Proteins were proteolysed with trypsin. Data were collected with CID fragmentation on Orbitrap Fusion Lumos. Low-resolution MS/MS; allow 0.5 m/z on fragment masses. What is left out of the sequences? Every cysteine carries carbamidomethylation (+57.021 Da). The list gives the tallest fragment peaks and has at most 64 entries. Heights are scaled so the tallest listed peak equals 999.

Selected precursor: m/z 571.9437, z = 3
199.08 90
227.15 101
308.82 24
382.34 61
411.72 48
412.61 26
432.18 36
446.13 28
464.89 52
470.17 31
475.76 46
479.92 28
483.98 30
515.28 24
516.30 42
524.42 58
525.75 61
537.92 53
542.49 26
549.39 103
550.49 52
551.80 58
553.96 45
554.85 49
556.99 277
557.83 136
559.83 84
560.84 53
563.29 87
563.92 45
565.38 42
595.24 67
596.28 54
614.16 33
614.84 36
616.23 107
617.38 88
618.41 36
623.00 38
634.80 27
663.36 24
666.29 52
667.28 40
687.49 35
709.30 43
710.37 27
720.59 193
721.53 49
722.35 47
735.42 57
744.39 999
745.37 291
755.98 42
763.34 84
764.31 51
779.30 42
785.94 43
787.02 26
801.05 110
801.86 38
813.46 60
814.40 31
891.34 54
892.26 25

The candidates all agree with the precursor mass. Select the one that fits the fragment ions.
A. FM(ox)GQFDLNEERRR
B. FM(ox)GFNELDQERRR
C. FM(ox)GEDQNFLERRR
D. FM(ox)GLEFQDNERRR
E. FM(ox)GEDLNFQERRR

E
The counts of b and y ions that match are 6 for A, 4 for B, 6 for C, 5 for D and 10 for E.

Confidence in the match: confident
Assignments:
| m/z | ion |
|---|---|
| 744.39 | y5 |
| 745.37 | y5 13C |
| 616.23 | y4 |
| 559.83 | y8²⁺ |
| 891.34 | y6 |
| 709.30 | b6 |
| 892.26 | y6 13C |